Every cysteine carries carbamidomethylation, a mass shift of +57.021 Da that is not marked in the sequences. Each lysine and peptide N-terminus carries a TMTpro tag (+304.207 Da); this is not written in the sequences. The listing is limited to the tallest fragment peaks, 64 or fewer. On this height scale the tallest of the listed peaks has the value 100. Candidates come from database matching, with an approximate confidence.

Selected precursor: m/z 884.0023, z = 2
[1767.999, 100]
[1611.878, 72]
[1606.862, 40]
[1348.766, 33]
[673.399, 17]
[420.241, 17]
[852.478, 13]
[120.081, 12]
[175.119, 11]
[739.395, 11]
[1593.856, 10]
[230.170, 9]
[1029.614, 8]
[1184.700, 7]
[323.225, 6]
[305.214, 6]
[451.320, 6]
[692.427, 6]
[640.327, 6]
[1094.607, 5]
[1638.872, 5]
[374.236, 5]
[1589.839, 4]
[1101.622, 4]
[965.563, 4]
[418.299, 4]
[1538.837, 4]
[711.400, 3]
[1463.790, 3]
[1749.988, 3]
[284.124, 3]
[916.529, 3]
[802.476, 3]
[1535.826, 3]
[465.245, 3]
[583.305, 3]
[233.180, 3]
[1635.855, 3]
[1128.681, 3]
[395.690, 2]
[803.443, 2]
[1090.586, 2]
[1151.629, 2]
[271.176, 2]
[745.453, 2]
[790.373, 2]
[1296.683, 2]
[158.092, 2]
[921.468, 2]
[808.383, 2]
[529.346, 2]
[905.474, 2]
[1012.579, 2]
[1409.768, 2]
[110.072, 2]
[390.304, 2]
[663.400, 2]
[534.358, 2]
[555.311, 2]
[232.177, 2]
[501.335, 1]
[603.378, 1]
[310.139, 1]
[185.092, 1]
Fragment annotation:
| m/z | ion |
|---|---|
| 673.399 | y7 |
| 420.241 | b1 |
| 852.478 | b5 |
| 175.119 | y1 |
| 739.395 | b4 |
| 1184.700 | y12 |
| 305.214 | intact tag |
| 640.327 | b3 |
| 1094.607 | b7 |
| 965.563 | b6 |
| 711.400 | a4 |
| 583.305 | b2 |
| 1151.629 | b8 |
| 271.176 | y2-NH3 |
| 158.092 | y1-NH3 |
| 529.346 | y5 |
| 555.311 | a2 |
Ranking:
1. DYGVLIEGSGLALR (high)
Chemical formula: C73[13C]7H132N18[15N]2O24; Calculated mass: 1765.9899 Da; Mass error: +0.1 ppm; Intensity explained: 22%; Backbone bonds with an ion: 10 of 13; Taxon: Python bivittatus; Measured neutral mass: 1765.990 Da

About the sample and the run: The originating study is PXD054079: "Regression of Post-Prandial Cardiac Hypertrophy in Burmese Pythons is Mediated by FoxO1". Material from Python bivittatus was analysed. Sample conditions: material: heart ventricle tissue; mixed: pooled feeding timepoints (TMT multiplex). The peptides come from proteins digested with trypsin. The spectra were recorded on Q Exactive HF-X. Fragment peaks have been charge-reduced to 1+ wherever their charge could be determined.